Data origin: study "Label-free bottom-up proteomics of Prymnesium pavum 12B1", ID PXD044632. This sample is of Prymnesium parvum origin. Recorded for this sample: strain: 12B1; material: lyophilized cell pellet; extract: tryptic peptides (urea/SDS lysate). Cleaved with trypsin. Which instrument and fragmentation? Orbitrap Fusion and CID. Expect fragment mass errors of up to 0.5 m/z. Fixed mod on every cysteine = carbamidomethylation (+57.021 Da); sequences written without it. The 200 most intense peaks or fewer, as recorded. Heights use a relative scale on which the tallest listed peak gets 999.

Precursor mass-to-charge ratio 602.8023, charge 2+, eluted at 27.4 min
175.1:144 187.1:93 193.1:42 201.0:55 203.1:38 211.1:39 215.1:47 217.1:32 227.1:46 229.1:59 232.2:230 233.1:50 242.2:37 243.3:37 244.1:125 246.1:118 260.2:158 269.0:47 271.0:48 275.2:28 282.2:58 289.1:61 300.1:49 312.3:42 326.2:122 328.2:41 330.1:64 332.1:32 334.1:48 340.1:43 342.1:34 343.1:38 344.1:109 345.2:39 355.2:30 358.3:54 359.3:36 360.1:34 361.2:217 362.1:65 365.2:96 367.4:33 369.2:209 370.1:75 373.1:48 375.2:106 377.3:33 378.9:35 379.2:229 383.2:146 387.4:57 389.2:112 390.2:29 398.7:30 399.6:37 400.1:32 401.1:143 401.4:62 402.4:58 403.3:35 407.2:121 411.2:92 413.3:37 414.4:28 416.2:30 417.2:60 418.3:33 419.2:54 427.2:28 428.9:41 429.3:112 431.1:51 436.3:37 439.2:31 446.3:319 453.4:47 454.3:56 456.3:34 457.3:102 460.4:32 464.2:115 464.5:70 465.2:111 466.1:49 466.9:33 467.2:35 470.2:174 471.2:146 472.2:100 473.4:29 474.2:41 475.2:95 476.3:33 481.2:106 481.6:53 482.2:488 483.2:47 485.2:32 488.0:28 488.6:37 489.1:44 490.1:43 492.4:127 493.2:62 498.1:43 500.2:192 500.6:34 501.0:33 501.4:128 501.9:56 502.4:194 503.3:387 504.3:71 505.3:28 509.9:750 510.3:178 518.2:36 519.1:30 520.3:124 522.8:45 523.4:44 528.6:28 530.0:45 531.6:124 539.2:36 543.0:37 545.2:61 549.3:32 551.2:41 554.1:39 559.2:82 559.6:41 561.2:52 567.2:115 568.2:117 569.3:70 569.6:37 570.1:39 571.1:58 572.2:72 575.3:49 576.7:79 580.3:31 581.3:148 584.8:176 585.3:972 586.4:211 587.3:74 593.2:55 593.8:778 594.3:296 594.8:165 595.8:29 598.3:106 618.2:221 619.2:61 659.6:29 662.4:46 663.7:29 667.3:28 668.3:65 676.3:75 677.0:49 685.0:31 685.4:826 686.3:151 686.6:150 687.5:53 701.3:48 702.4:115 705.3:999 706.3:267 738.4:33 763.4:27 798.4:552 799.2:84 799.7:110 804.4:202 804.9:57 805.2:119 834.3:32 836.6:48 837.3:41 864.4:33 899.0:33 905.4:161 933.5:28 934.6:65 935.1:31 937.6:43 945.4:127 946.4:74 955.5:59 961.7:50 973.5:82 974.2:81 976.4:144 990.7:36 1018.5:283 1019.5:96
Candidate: SVGYLSQTHGR, near certain
Chemical formula: C51H81N17O17; Error: -8.0 ppm; Intensity explained: 29%; Backbone bonds with an ion: 9 of 10; Residues whose order the peaks leave open: S1-V2
Peaks accounted for: y6 (685.4), parent-H2O²⁺ (593.8), y9²⁺ (509.9), y7 (798.4), y9 (1018.5), y2 (232.2), a4 (379.2), y3 (369.2), b5-H2O (502.4), y4 (470.2), y6 M+1 (686.3), y5-NH3 (581.3), y1 (175.1), b3 (244.1), b5 (520.3), b4 (407.2), b4-H2O (389.2), y8²⁺ (481.2), y5 (598.3), y9 M+1 (1019.5), b2 (187.1), y7 M+1 (799.2), b9 (973.5), y3 M+1 (370.1), y5-H2O (580.3), b4-H2O M+1 (390.2), y6-H2O (667.3)